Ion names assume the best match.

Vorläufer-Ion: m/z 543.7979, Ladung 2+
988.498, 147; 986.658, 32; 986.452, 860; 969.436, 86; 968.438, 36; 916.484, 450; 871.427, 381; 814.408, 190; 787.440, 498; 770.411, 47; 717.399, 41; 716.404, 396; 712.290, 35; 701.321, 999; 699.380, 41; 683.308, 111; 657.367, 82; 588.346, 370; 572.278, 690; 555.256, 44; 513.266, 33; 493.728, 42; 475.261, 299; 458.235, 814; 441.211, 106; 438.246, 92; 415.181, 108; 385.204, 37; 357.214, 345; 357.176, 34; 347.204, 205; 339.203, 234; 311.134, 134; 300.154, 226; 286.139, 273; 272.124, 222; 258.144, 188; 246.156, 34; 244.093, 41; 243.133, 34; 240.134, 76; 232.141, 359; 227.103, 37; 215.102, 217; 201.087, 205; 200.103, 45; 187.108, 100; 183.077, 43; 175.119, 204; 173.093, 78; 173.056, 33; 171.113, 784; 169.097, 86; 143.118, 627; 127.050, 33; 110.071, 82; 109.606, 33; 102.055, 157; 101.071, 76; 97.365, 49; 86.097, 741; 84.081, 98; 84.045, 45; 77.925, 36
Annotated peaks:
y(1) +R	175.12
y(2) +A	246.16
y(3) +T	347.20
y(4) +Q	475.26
y(5) +L	588.35
y(6) +Q	716.40
y(7) +A	787.44
y(8) +E	916.48
b(2) +VA	171.11
b(3) +E	300.15
y(4)-NH3	458.24
y(6)-NH3	699.38
y(7)-NH3	770.41
a(2)	143.12
internal TA	173.09
internal AE-H2O	183.08
internal AQ	200.10
internal AE	201.09
immonium E-H2O	84.05
immonium L/I	86.10
immonium Q	101.07
immonium E	102.06
Matches: {"VAEAQLQTAR": "very high"}
Theoretical neutral mass: 1085.5829 Da
Mass error: -1.5 ppm
Intensity explained: 48%
Protein match: Efflux transporter, RND family, MFP subunit (Pden_1780, A1B2Y3)
Location: 157-166
Precursor neutral mass: 1085.581 Da
Residues the ladder does not order: V1-A2
Probably co-isolated: VDGIENPEGR, charge 2, m/z 543.26; its peaks: b(2) 215.10, y(2) 232.14, b(3) 272.12, y(5) 572.28, y(6) 701.32, y(7) 814.41, y(8) 871.43, y(9) 986.45

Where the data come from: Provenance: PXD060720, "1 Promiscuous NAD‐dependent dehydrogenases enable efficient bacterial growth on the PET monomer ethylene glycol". The sample was prepared from Paracoccus denitrificans SD1. Digested with trypsin. Instrument used: Orbitrap Exploris 480. Fragmentation used: HCD.